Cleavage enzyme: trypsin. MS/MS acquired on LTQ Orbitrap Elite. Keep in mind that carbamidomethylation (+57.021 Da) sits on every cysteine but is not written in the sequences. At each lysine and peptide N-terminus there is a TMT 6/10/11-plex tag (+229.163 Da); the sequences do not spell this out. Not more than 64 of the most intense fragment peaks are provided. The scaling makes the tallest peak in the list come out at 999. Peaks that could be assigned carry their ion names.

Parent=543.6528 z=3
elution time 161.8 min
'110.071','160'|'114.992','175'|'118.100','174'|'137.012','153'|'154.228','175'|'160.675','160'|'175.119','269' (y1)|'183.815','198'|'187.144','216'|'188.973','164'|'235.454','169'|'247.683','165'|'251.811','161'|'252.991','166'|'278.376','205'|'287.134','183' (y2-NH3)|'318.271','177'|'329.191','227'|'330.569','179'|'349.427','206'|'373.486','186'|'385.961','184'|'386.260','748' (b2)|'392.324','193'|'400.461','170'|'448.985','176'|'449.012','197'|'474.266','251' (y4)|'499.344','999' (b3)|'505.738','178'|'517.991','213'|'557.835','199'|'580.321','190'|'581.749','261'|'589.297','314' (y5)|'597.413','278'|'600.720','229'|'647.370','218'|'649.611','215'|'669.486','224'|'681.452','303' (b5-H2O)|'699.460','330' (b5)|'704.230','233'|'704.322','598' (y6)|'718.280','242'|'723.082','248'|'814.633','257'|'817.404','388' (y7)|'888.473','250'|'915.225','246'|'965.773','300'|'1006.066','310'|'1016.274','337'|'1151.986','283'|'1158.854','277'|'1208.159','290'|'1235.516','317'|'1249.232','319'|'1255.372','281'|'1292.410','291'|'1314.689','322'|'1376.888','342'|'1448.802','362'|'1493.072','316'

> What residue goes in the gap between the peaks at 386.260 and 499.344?
That is a gap of 113.084, so it matches leucine or isoleucine (L/I) (residue mass 113.084).

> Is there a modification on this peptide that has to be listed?
No.

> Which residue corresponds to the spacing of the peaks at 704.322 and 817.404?
They sit 113.082 apart, and that matches leucine or isoleucine (L/I) (residue mass 113.084).

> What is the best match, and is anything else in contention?
#1 GVIVTILDDGIER, 99%

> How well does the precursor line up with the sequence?
The error is +1.1 ppm relative to the theoretical m/z of 543.6522.

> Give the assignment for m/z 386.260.
Peak m/z 386.260 -> b2: the first 2 residues (GV), charge 1+.

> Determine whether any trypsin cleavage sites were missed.
Missed sites: 0.